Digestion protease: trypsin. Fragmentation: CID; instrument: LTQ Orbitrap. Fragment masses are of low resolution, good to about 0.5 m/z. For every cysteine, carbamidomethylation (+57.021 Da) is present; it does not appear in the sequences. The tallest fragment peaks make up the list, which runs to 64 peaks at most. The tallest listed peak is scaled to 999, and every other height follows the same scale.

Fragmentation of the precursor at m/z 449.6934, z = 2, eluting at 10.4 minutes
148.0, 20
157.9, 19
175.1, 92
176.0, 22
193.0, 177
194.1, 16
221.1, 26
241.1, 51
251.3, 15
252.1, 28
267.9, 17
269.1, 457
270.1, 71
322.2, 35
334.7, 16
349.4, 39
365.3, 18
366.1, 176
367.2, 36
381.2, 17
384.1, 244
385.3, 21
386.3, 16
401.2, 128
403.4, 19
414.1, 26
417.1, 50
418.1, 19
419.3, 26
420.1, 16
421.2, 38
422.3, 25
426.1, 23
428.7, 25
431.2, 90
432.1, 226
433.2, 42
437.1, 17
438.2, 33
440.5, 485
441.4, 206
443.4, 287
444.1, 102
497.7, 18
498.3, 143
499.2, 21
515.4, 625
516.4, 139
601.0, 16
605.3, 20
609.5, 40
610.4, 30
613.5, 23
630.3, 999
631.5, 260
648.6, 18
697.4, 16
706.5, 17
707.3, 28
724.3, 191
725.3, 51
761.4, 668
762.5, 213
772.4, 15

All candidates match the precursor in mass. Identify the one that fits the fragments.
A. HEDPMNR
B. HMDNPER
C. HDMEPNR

Which one? B, HMDNPER. Match counts for b and y ions: 6 for A, 10 for B and 8 for C.

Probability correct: 0.95
Labelled peaks: 630.3 is y5, 761.4 is y6, 515.4 is y4, 440.5 is precursor-H2O++, 269.1 is b2, 631.5 is y5 isotope, 384.1 is b3, 762.5 is y6 isotope, 724.3 is b6, 366.1 is b3-H2O, 498.3 is b4, 516.4 is y4 isotope, 401.2 is y3, 175.1 is y1, 241.1 is a2, 725.3 is b6 isotope, 367.2 is b3-H2O isotope, 707.3 is b6-NH3, 385.3 is b3 isotope, 499.2 is b4 isotope